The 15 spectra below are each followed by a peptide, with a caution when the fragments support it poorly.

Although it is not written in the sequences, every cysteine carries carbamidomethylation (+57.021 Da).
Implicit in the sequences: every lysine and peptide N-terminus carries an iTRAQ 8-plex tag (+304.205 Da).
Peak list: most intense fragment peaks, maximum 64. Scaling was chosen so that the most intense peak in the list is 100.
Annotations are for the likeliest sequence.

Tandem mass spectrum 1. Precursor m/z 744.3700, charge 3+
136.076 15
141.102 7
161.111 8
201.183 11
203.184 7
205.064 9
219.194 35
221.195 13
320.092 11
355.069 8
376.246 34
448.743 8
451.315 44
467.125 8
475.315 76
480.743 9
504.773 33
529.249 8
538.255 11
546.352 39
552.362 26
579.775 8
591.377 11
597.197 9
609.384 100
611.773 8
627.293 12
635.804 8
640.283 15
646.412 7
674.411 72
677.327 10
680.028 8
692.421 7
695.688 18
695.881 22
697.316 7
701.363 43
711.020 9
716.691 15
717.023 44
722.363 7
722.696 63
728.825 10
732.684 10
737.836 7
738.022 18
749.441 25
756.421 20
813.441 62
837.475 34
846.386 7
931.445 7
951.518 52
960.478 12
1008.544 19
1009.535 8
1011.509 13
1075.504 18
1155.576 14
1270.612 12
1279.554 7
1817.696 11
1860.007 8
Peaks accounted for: 136.076 Imm-Y, 205.064 internal-GM[Oxidation], 320.092 internal-GM[Oxidation]D, 376.246 b1, 448.743 y6-CH4SO++, 451.315 y1, 467.125 internal-GM[Oxidation]DM[Oxidation], 475.315 b2, 480.743 y6++, 529.249 y7-H2O++, 538.255 y7++, 546.352 b3, 552.362 y2, 579.775 y8-CH4SO++, 591.377 y3-H2O, 609.384 y3, 611.773 y8++, 640.283 y9++, 646.412 a4, 674.411 b4, 692.421 y4-CH4SO, 722.696 p-CH4SO+++, 738.022 p-H2O+++, 749.441 y5-CH4SO, 756.421 y4, 813.441 y5, 837.475 b5, 951.518 b6, 960.478 y6, 1008.544 b7, 1009.535 b7 M+1, 1011.509 y7-CH4SO, 1075.504 y7, 1155.576 b8, 1270.612 b9, 1279.554 y9
Proposed peptide: AVAQYNGM[Oxidation]DM[Oxidation]GM[Oxidation]GTK with an M+1 precursor, 99%
Bonds covered: 14 of 14

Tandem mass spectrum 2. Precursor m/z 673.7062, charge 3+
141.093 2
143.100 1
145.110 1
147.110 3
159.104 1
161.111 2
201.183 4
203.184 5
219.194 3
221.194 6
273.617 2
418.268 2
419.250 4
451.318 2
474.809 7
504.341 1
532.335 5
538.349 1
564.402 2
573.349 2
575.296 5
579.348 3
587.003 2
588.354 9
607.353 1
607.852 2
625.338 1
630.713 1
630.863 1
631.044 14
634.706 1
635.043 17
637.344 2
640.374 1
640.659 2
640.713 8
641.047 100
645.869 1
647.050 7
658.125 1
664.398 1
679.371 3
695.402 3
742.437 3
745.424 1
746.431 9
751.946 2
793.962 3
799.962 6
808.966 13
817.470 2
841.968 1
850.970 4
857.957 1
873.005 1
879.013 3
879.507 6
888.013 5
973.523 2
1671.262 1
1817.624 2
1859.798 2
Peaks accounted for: 418.268 y4++, 419.250 b1, 451.318 y1, 474.809 y5++, 504.341 a2, 532.335 b2, 564.402 y2, 588.354 y8-H3PO4++, 637.344 y8++, 641.047 p-H3PO4+++, 645.869 y9-H3PO4++, 679.371 b10-H3PO4++, 695.402 y10-H3PO4++, 746.431 b4, 751.946 y11-H3PO4++, 817.470 b5, 973.523 b7-H3PO4
Proposed peptide: NIVDAS[Phospho]SLRDIK, 55%; alternatively NIVDASS[Phospho]LRDIK, 40%
Same sequence; the site is what is uncertain.

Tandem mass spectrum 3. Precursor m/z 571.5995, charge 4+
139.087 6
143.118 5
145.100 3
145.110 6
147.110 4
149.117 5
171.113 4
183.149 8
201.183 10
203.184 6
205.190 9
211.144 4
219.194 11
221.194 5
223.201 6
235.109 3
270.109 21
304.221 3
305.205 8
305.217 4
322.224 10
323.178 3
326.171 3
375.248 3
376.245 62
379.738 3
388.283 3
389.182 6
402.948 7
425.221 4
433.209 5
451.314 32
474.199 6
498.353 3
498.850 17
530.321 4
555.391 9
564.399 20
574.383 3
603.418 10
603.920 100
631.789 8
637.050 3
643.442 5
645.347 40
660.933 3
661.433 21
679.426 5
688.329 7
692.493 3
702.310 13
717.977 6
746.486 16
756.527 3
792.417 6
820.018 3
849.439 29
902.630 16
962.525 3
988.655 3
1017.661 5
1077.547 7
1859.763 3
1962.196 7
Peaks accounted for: 143.118 internal-GL-CO, 171.113 internal-GL, 183.149 internal-PL-CO, 211.144 internal-PL, 270.109 internal-PGD, 326.171 internal-LDP, 376.245 b1, 402.948 y5+++, 433.209 internal-DFGL, 451.314 y1, 474.199 internal-PGDFG, 498.850 y3++, 530.321 b3, 555.391 y4++, 564.399 y2, 603.920 y5++, 643.442 internal-PLK, 645.347 b4, 661.433 y6++, 717.977 y7++, 746.486 y8++, 756.527 internal-PLKI, 792.417 b5, 820.018 y9++, 849.439 b6, 962.525 b7, 1077.547 b8
Proposed peptide: APGDFGLDPLKIK, 99%
Mass error: -3.4 ppm
Bonds covered: 11 of 12

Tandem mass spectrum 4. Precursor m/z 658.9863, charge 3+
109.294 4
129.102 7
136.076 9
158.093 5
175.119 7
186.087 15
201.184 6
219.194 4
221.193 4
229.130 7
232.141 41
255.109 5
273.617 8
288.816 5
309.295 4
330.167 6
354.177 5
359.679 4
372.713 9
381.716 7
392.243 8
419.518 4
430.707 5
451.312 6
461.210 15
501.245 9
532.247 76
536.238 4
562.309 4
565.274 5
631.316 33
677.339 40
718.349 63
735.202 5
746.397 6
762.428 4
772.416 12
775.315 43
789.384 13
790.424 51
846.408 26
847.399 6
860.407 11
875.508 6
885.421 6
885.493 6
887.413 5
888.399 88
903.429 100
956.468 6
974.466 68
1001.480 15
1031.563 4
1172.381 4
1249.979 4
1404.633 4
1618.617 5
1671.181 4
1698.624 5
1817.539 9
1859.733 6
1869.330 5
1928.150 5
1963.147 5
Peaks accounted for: 158.093 y1-NH3, 175.119 y1, 186.087 internal-AN, 232.141 y2, 359.679 y7++, 392.243 b1, 461.210 y4, 532.247 y5, 562.309 b3-H3PO4, 631.316 y6, 677.339 b4-H3PO4, 718.349 y7, 775.315 b4, 789.384 y8, 790.424 b5-H3PO4, 846.408 y9, 847.399 y9 M+1, 860.407 a5, 885.421 y10-H2O, 888.399 b5, 903.429 y10, 974.466 y11, 1001.480 b6, 1031.563 b8-H3PO4
Proposed peptide: STS[Phospho]DLLAGGASVANDGR, 50%; alternatively ST[Phospho]SDLLAGGASVANDGR, 45%
Same sequence; the site is what is uncertain.

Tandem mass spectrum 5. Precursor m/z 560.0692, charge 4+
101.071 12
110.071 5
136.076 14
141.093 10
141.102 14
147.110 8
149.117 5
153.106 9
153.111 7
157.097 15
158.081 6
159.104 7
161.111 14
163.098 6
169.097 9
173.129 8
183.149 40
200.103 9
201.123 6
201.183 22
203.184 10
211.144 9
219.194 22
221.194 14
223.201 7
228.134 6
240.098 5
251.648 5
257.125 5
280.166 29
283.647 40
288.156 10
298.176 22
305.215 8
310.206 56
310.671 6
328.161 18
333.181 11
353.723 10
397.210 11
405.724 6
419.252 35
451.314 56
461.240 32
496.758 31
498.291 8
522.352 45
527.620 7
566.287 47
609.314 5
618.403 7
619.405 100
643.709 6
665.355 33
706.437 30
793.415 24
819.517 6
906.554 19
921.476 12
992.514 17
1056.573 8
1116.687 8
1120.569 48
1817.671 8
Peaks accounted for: 101.071 Imm-Q, 141.102 internal-PA-CO, 169.097 internal-PA, 173.129 internal-IS-CO, 183.149 internal-PI-CO, 200.103 internal-QA, 201.123 internal-IS, 211.144 internal-PI, 228.134 internal-VQ, 257.125 internal-QQ, 280.166 internal-PIS-H2O, 288.156 internal-SLS, 298.176 internal-PIS, 305.215 tag ion, 310.206 y3++, 328.161 internal-QQA, 353.723 y4++, 419.252 b1, 451.314 y1, 498.291 internal-PISLS, 522.352 y2, 566.287 b2, 619.405 y3, 665.355 b3, 706.437 y4, 793.415 b4, 819.517 y5, 906.554 y6, 921.476 b5, 992.514 b6, 1056.573 b7-CH4SO, 1116.687 y8, 1120.569 b7
Proposed peptide: NM[Oxidation]VQQAQPISLSPAK with an M+1 precursor, 99%
Bonds covered: 13 of 14

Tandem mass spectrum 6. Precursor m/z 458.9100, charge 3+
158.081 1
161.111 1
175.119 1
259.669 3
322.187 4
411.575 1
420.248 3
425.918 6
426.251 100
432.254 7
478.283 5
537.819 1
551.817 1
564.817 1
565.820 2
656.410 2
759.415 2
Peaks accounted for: no assignments
Proposed peptide: none found

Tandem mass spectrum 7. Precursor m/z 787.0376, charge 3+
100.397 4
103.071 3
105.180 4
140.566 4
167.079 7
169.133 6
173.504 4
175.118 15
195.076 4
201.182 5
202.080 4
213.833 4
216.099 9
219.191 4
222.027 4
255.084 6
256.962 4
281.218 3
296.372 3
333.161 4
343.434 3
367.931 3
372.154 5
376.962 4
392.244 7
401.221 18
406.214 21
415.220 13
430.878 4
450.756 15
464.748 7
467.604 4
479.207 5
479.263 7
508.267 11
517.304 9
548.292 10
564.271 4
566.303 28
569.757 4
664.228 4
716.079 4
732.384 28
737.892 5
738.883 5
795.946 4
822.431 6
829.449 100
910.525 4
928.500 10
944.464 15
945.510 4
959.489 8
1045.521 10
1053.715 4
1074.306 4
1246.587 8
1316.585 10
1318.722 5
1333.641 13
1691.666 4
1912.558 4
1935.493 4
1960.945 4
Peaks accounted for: 175.118 y1, 202.080 internal-SN, 216.099 internal-NT, 392.244 b1, 406.214 y7-H2O++, 415.220 y7++, 479.263 b2, 517.304 y4, 548.292 b3-H2O, 566.303 b3, 732.384 y6, 829.449 y7, 928.500 b7-H3PO4, 944.464 y8, 1045.521 y9, 1246.587 y11, 1316.585 y12-NH3, 1333.641 y12
Proposed peptide: SSSPS[Phospho]PVSSNTDPSQTQLR, 95%
Mass error: -4.1 ppm
Bonds covered: 11 of 18

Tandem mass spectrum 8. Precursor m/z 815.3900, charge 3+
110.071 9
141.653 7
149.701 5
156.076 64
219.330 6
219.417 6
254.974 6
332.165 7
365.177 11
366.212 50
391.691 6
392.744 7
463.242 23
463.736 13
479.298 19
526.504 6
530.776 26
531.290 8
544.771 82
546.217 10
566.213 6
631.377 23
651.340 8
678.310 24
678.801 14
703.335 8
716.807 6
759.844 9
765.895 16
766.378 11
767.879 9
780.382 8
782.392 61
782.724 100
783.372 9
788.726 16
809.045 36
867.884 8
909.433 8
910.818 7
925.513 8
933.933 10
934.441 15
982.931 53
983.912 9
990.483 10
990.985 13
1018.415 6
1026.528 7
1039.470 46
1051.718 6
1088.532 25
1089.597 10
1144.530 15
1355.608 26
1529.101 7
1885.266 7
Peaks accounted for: no assignments
Proposed peptide: none found

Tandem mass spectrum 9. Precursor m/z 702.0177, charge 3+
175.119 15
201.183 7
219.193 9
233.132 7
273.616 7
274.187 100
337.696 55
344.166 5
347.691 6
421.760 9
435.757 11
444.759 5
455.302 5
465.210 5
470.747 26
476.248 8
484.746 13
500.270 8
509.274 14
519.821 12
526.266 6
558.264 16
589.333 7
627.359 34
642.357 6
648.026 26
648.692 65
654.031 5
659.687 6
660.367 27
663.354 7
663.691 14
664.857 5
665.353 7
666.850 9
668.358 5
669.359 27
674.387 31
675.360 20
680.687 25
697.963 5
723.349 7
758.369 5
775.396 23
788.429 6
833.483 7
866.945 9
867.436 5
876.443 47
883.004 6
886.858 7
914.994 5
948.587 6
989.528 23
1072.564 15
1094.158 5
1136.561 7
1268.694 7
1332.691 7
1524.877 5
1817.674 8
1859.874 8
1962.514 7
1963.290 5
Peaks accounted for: 175.119 y1, 274.187 y2, 337.696 b4-H3PO4++, 344.166 internal-PVM[Oxidation], 435.757 b6-H3PO4++, 476.248 y4, 484.746 b6++, 509.274 b7-H3PO4++, 558.264 b7++, 589.333 y5, 642.357 y6-H2O, 660.367 y6, 666.850 y12++, 669.359 p-H3PO4+++, 674.387 b4-H3PO4, 680.687 p-CH4SO+++, 758.369 b11++, 775.396 y7, 866.945 b14-H3PO4++, 867.436 b14-H3PO4++ M+1, 876.443 y8, 989.528 y9, 1072.564 y10-CH4SO, 1136.561 y10, 1268.694 y12-CH4SO, 1332.691 y12
Proposed peptide: RGSS[Phospho]PVM[Oxidation]ITDALSDVR, 95%
Mass error: -1.2 ppm
Bonds covered: 10 of 15

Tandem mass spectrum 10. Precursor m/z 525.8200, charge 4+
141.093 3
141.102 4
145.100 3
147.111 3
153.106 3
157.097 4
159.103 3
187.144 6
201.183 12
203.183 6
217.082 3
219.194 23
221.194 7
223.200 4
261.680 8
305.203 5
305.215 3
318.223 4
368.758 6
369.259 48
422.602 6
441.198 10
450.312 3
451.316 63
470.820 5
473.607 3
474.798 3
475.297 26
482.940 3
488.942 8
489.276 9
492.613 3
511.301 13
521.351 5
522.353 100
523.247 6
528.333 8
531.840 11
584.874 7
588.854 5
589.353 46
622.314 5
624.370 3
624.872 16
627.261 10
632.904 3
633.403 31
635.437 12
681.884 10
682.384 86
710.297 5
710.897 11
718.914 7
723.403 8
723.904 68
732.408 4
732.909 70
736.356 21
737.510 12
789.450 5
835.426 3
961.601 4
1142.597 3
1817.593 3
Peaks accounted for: 217.082 internal-DT, 261.680 y2++, 305.215 tag ion, 318.223 y3++, 369.259 b1++, 441.198 internal-PDLD, 451.316 y1, 475.297 b3++, 522.353 y2, 531.840 b4++, 589.353 b5++, 624.872 b6++, 627.261 internal-PDLDAD, 635.437 y3, 682.384 b7++, 723.904 b8-H2O++, 732.909 b8++, 737.510 b1, 789.450 b9++
Proposed peptide: KPDLDADTLAK with an M+1 precursor, 99%
Bonds covered: 9 of 10

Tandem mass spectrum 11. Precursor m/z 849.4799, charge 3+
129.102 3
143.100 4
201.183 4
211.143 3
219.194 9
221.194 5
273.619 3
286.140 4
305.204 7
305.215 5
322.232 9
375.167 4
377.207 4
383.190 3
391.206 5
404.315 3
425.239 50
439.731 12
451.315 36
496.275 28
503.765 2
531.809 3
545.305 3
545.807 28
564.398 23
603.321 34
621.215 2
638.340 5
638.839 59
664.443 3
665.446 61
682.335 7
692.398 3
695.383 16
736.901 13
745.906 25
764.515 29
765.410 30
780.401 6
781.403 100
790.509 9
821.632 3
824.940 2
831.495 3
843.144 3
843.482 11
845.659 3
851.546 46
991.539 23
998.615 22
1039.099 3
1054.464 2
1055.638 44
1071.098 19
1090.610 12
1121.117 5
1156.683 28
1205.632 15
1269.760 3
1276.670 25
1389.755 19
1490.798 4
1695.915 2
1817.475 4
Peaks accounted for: 211.143 internal-PL, 286.140 internal-VDA, 305.215 tag ion, 425.239 internal-PLVD, 451.315 y1, 496.275 internal-PLVDA, 564.398 y2, 665.446 y3, 682.335 b3, 764.515 y4, 781.403 b4, 843.144 p-H2O+++, 843.482 p-H2O+++ M+1, 851.546 y5, 991.539 b6, 998.615 y6, 1055.638 y7, 1090.610 b7, 1156.683 y8, 1205.632 b8, 1269.760 y9, 1276.670 b9, 1389.755 b10, 1490.798 b11
Proposed peptide: TM[Oxidation]EVPLVDALTGFSVTLK with an M+1 precursor, 99%
Bonds covered: 14 of 17

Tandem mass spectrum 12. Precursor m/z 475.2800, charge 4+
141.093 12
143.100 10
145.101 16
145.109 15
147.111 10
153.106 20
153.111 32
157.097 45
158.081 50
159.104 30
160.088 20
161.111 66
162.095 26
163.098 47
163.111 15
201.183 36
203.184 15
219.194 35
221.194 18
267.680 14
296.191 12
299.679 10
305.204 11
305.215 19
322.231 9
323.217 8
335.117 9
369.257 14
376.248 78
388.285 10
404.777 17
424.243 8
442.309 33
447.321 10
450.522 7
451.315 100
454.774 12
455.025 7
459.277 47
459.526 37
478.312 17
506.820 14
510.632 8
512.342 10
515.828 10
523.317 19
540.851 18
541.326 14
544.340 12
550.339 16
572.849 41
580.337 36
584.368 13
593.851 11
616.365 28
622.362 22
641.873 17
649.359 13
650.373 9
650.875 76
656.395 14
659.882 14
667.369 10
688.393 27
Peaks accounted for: 305.215 tag ion, 376.248 b1, 442.309 y2++, 451.315 y1, 459.277 p-CH4SO++++, 459.526 p-CH4SO++++ M+1, 512.342 y4-CH4SO++, 515.828 y3++, 523.317 b2, 540.851 y5-CH4SO++, 544.340 y4++, 572.849 y5++, 580.337 b3, 584.368 y6-CH4SO++, 616.365 y6++, 649.359 b4-H2O, 650.373 b4-H2O M+1, 650.875 y7-H2O++, 656.395 y8-CH4SO++, 659.882 y7++, 667.369 b4, 688.393 y8++
Proposed peptide: AFGSSGGM[Oxidation]KK, 99%
Mass error: +2.6 ppm
Bonds covered: 9 of 9

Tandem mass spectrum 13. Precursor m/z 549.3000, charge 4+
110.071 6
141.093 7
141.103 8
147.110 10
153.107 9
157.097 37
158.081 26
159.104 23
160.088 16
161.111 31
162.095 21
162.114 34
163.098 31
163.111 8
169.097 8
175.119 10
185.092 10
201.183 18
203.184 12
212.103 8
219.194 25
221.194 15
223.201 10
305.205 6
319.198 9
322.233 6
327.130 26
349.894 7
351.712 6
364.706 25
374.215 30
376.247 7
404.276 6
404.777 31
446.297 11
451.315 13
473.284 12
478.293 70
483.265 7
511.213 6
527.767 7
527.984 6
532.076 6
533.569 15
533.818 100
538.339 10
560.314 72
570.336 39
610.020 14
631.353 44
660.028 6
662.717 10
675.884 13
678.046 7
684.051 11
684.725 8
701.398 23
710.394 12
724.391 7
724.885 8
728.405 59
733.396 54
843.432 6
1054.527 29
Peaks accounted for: 141.103 internal-PA-CO, 157.097 internal-PS-CO, 169.097 internal-PA, 175.119 y1, 185.092 internal-PS, 212.103 internal-PN, 327.130 internal-PND, 364.706 y7++, 374.215 y3, 376.247 b1, 404.777 b2++, 473.284 y4, 478.293 b3++, 511.213 internal-PSPND, 527.767 y10++, 560.314 y5, 570.336 b5++, 631.353 y6, 675.884 b7++, 710.394 y7-H2O, 724.391 b8-H2O++, 724.885 b8-NH3++, 728.405 y7, 733.396 b8++, 843.432 y8, 1054.527 y10
Proposed peptide: AKM[Oxidation]PSPNDPASVAQR with an M+1 precursor, 98%
Bonds covered: 11 of 14

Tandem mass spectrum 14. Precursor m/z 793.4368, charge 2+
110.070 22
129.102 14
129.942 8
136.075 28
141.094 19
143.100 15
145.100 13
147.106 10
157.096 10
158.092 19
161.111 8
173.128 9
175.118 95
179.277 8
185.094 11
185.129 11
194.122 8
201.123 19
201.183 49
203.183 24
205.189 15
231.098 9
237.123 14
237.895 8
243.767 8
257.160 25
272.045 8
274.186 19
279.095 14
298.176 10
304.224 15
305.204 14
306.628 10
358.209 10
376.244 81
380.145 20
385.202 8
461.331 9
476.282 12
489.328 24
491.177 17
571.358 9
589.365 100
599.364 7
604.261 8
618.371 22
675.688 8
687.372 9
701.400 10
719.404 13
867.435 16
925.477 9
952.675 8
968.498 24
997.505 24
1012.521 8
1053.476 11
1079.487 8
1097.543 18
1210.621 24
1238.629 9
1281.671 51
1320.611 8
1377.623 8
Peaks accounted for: 136.075 Imm-Y, 158.092 y1-NH3, 173.128 internal-TV-CO, 175.118 y1, 201.123 internal-TV, 231.098 internal-ET, 257.160 y2-NH3, 274.186 y2, 279.095 internal-YD, 358.209 y3-NH3, 376.244 b1, 380.145 internal-TYD, 461.331 a2, 476.282 y4, 489.328 b2, 571.358 y5-H2O, 589.365 y5, 618.371 b3, 687.372 y6-NH3, 701.400 b4-H2O, 719.404 b4, 867.435 y7, 968.498 y8, 997.505 b6, 1097.543 y9, 1210.621 y10
Proposed peptide: ALETYDLTTVR, 99%
Mass error: -4.8 ppm
Bonds covered: 8 of 10

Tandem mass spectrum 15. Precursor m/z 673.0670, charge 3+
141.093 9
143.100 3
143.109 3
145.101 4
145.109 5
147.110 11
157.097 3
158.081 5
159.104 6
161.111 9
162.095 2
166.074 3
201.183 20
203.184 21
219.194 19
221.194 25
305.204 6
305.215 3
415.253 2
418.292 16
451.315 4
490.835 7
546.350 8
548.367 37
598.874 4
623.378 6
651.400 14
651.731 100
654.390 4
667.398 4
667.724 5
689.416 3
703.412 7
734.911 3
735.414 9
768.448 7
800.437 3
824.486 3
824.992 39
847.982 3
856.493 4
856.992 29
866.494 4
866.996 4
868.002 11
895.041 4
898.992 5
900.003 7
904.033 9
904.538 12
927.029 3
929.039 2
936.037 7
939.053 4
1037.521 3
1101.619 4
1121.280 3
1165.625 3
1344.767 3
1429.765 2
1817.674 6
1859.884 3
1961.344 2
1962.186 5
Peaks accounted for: no assignments
Proposed peptide: no reliable match

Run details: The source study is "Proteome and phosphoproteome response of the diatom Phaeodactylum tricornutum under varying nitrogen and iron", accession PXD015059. Species: Phaeodactylum tricornutum. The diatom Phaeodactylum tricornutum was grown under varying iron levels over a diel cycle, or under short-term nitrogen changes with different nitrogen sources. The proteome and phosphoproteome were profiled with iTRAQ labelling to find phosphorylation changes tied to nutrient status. Note that the instrument was LTQ Orbitrap Velos.